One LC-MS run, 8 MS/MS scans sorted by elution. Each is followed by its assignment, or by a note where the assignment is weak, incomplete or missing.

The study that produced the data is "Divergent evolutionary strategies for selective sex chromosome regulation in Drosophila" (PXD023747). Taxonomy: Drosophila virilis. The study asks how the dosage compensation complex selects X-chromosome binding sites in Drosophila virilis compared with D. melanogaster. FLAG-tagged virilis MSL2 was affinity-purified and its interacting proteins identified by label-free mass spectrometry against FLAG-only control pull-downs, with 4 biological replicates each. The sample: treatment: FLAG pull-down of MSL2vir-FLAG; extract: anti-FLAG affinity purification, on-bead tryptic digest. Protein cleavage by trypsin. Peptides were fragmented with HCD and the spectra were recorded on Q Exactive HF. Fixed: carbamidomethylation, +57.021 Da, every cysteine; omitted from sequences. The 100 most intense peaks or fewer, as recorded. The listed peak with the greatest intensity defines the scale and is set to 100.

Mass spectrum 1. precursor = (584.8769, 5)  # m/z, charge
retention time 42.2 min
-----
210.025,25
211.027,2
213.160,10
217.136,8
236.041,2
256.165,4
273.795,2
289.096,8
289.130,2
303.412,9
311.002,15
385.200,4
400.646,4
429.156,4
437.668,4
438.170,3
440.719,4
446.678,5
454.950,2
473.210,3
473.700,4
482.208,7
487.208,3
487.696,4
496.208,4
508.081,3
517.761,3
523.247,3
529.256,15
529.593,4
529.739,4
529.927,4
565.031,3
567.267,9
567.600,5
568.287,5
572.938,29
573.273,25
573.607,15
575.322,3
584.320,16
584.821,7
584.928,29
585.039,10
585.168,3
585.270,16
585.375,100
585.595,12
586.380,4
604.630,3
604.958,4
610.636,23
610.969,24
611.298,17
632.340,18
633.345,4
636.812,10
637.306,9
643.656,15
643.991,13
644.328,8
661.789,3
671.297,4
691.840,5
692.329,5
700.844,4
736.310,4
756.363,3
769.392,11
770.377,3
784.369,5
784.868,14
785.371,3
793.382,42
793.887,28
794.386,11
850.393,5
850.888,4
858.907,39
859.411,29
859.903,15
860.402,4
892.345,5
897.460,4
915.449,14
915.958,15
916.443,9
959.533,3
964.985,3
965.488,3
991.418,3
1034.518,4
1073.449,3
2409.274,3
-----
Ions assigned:
mz,ion
213.160,internal VL
256.165,internal GVV
289.096,b_2
385.200,y_9²⁺
437.668,b_8-H2O²⁺
438.170,b_8-H2O²⁺ M+1
440.719,y_10-NH3²⁺
446.678,b_8²⁺
487.208,b_9-H2O²⁺
487.696,b_9-NH3²⁺
496.208,b_9²⁺
517.761,y_11²⁺
529.256,y_16³⁺
529.593,y_16³⁺ M+1
529.927,y_16³⁺ M+2
568.287,y_12²⁺
572.938,y_17³⁺
573.273,y_17³⁺ M+1
573.607,y_17³⁺ M+2
575.322,y_7
610.636,y_18³⁺
610.969,y_18³⁺ M+1
632.340,y_8
633.345,y_8 M+1
636.812,y_13²⁺
643.656,y_19³⁺
643.991,y_19³⁺ M+1
644.328,y_19³⁺ M+2
691.840,y_14-H2O²⁺
692.329,y_14-NH3²⁺
700.844,y_14²⁺
756.363,y_15-NH3²⁺
769.392,y_9
784.369,y_16-H2O²⁺
784.868,y_16-NH3²⁺
785.371,y_16-NH3²⁺ M+1
793.382,y_16²⁺
793.887,y_16²⁺ M+1
794.386,y_16²⁺ M+2
850.393,y_17-NH3²⁺
850.888,y_17-NH3²⁺ M+1
858.907,y_17²⁺
859.411,y_17²⁺ M+1
892.345,b_8
897.460,y_10
915.449,y_18²⁺
915.958,y_18²⁺ M+1
964.985,y_19²⁺
965.488,y_19²⁺ M+1
991.418,b_9
1034.518,y_11
1073.449,b_10-NH3
Proposed peptide: CQKCNGSGVVLMGQQHTHQHGGAGGSVK at M+1 0.99

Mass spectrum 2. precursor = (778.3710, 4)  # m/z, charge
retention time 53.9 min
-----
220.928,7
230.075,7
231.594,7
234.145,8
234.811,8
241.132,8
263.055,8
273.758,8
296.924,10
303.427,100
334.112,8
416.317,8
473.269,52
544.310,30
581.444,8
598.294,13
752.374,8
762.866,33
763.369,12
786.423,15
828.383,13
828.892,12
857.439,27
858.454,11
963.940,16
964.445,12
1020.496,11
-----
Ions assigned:
mz,ion
234.145,y_2
241.132,b_2-NH3
473.269,y_5
544.310,y_6
598.294,b_5
762.866,b_13²⁺
763.369,b_13²⁺ M+1
786.423,y_8
828.383,b_14²⁺
828.892,b_14²⁺ M+1
857.439,y_9
963.940,b_17²⁺
964.445,b_17²⁺ M+1
1020.496,y_10
Proposed peptide: TRPDQPKDITDQEMAEAYYANQAPAASK at M+1 0.90

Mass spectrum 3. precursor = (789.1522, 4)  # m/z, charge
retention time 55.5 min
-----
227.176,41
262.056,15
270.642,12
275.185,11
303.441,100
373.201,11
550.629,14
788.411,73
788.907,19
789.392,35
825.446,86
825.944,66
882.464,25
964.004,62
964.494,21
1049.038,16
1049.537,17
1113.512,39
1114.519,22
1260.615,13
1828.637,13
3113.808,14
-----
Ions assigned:
mz,ion
550.629,y_14³⁺
825.446,y_14²⁺
825.944,y_14²⁺ M+1
882.464,y_15²⁺
964.004,y_16²⁺
1049.038,y_18²⁺
1049.537,y_18²⁺ M+1
1113.512,b_11
1114.519,b_11 M+1
Proposed peptide: VVHPSFGSNMGIYNPQTNQQQRAPQVVR at M+1 0.60

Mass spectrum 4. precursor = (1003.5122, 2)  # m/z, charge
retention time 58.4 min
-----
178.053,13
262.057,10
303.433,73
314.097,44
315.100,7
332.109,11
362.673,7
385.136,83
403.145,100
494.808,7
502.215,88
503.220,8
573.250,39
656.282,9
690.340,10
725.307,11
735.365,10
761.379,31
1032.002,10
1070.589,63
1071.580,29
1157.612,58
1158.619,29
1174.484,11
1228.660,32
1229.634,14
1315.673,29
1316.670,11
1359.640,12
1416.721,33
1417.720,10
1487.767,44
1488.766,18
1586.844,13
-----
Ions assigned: none
Proposed peptide: unknown

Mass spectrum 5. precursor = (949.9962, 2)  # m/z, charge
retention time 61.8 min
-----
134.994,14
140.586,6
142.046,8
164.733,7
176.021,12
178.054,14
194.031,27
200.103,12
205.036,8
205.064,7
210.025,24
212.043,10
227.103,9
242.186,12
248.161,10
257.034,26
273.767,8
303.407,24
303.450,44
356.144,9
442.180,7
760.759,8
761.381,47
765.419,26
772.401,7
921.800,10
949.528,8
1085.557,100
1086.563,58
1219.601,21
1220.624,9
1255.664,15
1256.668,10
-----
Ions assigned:
mz,ion
200.103,b_2
761.381,y_7
1085.557,y_10
1086.563,y_10 M+1
1255.664,y_12
1256.668,y_12 M+1
Proposed peptide: AQMLAQGLPNIPVTDSSR at M+1 0.60

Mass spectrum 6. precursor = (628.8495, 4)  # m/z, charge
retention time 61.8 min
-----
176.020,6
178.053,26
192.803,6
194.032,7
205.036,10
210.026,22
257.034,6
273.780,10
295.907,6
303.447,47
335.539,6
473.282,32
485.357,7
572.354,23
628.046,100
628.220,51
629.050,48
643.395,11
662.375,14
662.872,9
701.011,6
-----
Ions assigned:
mz,ion
473.282,y_4
572.354,y_5
643.395,y_6
662.375,b_12²⁺
662.872,b_12²⁺ M+1
Proposed peptide: IRIDGLNAKINDLESTNAVLNAR at M+2 0.60

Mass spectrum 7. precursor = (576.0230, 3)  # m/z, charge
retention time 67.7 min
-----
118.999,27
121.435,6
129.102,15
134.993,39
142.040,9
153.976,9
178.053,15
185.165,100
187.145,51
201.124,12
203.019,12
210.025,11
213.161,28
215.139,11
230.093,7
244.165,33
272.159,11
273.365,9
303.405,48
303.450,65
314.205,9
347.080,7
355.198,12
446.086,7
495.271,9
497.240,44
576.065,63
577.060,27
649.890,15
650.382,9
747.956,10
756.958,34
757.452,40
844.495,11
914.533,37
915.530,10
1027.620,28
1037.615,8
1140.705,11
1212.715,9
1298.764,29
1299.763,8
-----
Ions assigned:
mz,ion
129.102,y_1-H2O
185.165,a_2
213.161,b_2
244.165,y_2
272.159,internal ISA
314.205,b_3
649.890,y_13²⁺
747.956,y_15-H2O²⁺
756.958,y_15²⁺
914.533,y_9
915.530,y_9 M+1
1027.620,y_10
1140.705,y_11
1298.764,y_13
1299.763,y_13 M+1
Proposed peptide: LVTISALLAKELAASPK at M+1 0.90

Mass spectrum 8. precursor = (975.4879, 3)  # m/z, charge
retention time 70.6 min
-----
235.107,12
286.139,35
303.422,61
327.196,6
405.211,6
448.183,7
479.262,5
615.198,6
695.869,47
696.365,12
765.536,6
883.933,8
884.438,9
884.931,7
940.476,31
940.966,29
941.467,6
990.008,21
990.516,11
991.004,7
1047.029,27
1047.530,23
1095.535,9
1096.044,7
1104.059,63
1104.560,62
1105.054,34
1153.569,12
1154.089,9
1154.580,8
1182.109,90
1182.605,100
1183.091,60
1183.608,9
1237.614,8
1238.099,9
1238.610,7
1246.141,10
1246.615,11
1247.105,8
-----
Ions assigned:
mz,ion
286.139,b_3
448.183,internal DFQG
695.869,y_11²⁺
696.365,y_11²⁺ M+1
883.933,y_14²⁺
884.438,y_14²⁺ M+1
940.476,y_15²⁺
990.008,y_16²⁺
990.516,y_16²⁺ M+1
1047.029,y_17²⁺
1047.530,y_17²⁺ M+1
1095.535,y_18-NH3²⁺
1096.044,y_18-NH3²⁺ M+1
1104.059,y_18²⁺
1104.560,y_18²⁺ M+1
1105.054,y_18²⁺ M+2
1153.569,y_19²⁺
1182.109,y_20²⁺
1182.605,y_20²⁺ M+1
1237.614,y_21-NH3²⁺
1246.141,y_21²⁺
Proposed peptide: GIDFQGVNNVINFDFPRDVTSYIHR at M+1 0.75 or GIDFQ[Deamidated]GVNNVINFDFPRDVTSYIHR 0.15
A deamidated peptide is hard to tell from a heavier isotope of the unmodified one.